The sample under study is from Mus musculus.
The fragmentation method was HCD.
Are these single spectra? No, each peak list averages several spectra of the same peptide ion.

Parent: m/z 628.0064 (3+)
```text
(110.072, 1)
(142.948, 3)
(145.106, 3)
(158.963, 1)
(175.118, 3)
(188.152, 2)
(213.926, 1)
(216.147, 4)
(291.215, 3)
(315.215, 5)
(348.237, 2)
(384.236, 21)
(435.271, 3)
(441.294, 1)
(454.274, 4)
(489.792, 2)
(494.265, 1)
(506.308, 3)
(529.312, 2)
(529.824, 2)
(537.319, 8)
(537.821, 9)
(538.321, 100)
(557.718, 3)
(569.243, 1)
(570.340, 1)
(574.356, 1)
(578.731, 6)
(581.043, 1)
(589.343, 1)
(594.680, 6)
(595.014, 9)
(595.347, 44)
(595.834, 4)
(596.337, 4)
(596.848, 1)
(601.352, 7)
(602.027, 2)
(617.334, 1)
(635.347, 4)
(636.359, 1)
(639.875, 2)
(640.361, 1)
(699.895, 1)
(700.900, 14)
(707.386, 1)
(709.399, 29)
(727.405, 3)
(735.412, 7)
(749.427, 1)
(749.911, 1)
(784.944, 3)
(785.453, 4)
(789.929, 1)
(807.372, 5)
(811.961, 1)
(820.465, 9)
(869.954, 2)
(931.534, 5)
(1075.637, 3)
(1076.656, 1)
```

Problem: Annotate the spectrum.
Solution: 291.215 is y1, 348.237 is y2, 435.271 is y3, 506.308 is y4, 635.347 is y5, 454.274 is y6^2+, 489.792 is y7^2+, 1075.637 is y8, 538.321 is y8^2+, 595.834 is y9^2+, 700.900 is y11^2+, 216.147 is b1, 315.215 is b2, 807.372 is b6, 617.334 is y5-H2O, 529.312 is y8-H2O^2+, 735.412 is y12-H3PO4^2+, 784.944 is y13-H3PO4^2+, 384.236 is b3-H3PO4, 709.399 is b6-H3PO4, 639.875 is b10-H3PO4^2+, 188.152 is a1, 595.347 is p-H3PO4^3+, 441.294 is internal PAK[+144.1021], 494.265 is internal PLDPA, 570.340 is internal PAK[+144.1021]E, 145.106 is cleaved tag, 596.337 is y9^2+ isotope, 596.848 is y9^2+ 2nd isotope, 636.359 is y5 isotope, 785.453 is y13-H3PO4^2+ isotope, 1076.656 is y8 isotope

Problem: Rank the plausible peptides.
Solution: [+144.1021]-AVS[+79.9663]PLDPAK[+144.1021]EASGK[+144.1021]
Confidence: 99%

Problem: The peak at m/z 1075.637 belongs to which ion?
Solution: The peak at m/z 1075.637 is y8: the last 8 residues (PAKEASGK), charge 1+.

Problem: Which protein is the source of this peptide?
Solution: AT-rich interactive domain-containing protein 5B (Arid5b, Q8BM75), residues 1030 to 1043.

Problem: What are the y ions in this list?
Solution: y1, y2, y3, y4, y5, y6, y7, y8, y9 and y11.

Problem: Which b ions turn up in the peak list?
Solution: b1, b2 and b6.